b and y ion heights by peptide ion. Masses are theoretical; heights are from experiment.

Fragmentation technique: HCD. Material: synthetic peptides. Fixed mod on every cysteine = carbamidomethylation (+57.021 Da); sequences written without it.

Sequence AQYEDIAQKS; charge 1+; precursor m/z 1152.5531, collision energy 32
Mz=607.236 | ab=100 | id=b5+; Mz=200.103 | ab=94 | id=b2+; Mz=720.320 | ab=64 | id=b6+; Mz=433.241 | ab=46 | id=y4+; Mz=363.166 | ab=41 | id=b3+
Mz=546.325 | ab=34 | id=y5+; Mz=234.145 | ab=30 | id=y2+; Mz=791.357 | ab=29 | id=b7+; Mz=661.352 | ab=25 | id=y6+; Mz=492.209 | ab=21 | id=b4+
Mz=919.416 | ab=17 | id=b8+; Mz=953.457 | ab=13 | id=y8+; Mz=362.203 | ab=12 | id=y3+

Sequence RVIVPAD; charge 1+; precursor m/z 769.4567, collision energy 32
Mz=468.329 | ab=100 | id=b4+; Mz=636.419 | ab=83 | id=b6+; Mz=302.135 | ab=72 | id=y3+; Mz=369.261 | ab=34 | id=b3+; Mz=256.177 | ab=23 | id=b2+
Mz=401.203 | ab=23 | id=y4+

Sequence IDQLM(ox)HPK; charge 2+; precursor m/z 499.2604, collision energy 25
Mz=442.718 | ab=100 | id=y7++; Mz=884.429 | ab=100 | id=y7+; Mz=244.166 | ab=89 | id=y2+; Mz=385.205 | ab=89 | id=y6++; Mz=229.118 | ab=67 | id=b2+
Mz=769.403 | ab=67 | id=y6+; Mz=641.344 | ab=56 | id=y5+; Mz=357.177 | ab=44 | id=b3+; Mz=528.260 | ab=33 | id=y4+; Mz=754.355 | ab=33 | id=b6+
Mz=381.224 | ab=22 | id=y3+

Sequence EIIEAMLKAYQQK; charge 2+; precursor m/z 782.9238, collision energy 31
Mz=243.134 | ab=100 | id=b2+; Mz=661.860 | ab=83 | id=y11++; Mz=765.425 | ab=60 | id=y6+; Mz=1080.587 | ab=54 | id=y9+; Mz=1209.630 | ab=54 | id=y10+
Mz=637.330 | ab=49 | id=y5+; Mz=1009.550 | ab=49 | id=y8+; Mz=878.509 | ab=46 | id=y7+; Mz=605.318 | ab=31 | id=y10++; Mz=556.298 | ab=26 | id=b5+
Mz=1322.714 | ab=26 | id=y11+; Mz=356.218 | ab=23 | id=b3+; Mz=566.293 | ab=23 | id=y4+; Mz=687.338 | ab=23 | id=b6+; Mz=147.113 | ab=20 | id=y1+
Mz=540.797 | ab=20 | id=y9++; Mz=275.171 | ab=17 | id=y2+; Mz=485.261 | ab=17 | id=b4+; Mz=718.403 | ab=11 | id=y12++; Mz=403.230 | ab=9 | id=y3+
Mz=800.422 | ab=9 | id=b7+; Mz=999.554 | ab=9 | id=b9+; Mz=1162.618 | ab=9 | id=b10+; Mz=1290.676 | ab=6 | id=b11+; Mz=1418.735 | ab=6 | id=b12+
Mz=505.279 | ab=3 | id=y8++

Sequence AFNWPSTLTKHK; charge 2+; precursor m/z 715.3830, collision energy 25
Mz=911.531 | ab=100 | id=y8+; Mz=333.156 | ab=42 | id=b3+; Mz=606.330 | ab=21 | id=y10++; Mz=519.235 | ab=12 | id=b4+; Mz=1097.610 | ab=12 | id=y9+
Mz=219.113 | ab=8 | id=b2+; Mz=284.172 | ab=8 | id=y2+; Mz=549.309 | ab=8 | id=y9++; Mz=814.478 | ab=8 | id=y7+; Mz=147.113 | ab=4 | id=y1+
Mz=679.864 | ab=4 | id=y11++; Mz=1211.653 | ab=4 | id=y10+

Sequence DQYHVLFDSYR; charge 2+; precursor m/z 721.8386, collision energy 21
Mz=800.394 | ab=100 | id=y6+; Mz=643.283 | ab=77 | id=b5+; Mz=600.296 | ab=68 | id=y9++; Mz=664.325 | ab=66 | id=y10++; Mz=518.764 | ab=56 | id=y8++
Mz=425.214 | ab=54 | id=y3+; Mz=899.462 | ab=54 | id=y7+; Mz=544.215 | ab=50 | id=b4+; Mz=687.310 | ab=41 | id=y5+; Mz=244.093 | ab=39 | id=b2+
Mz=1018.463 | ab=39 | id=b8+; Mz=756.367 | ab=37 | id=b6+; Mz=1036.521 | ab=32 | id=y8+; Mz=540.241 | ab=19 | id=y4+; Mz=1199.584 | ab=14 | id=y9+
Mz=903.436 | ab=13 | id=b7+; Mz=407.156 | ab=12 | id=b3+; Mz=175.119 | ab=6 | id=y1+; Mz=338.182 | ab=3 | id=y2+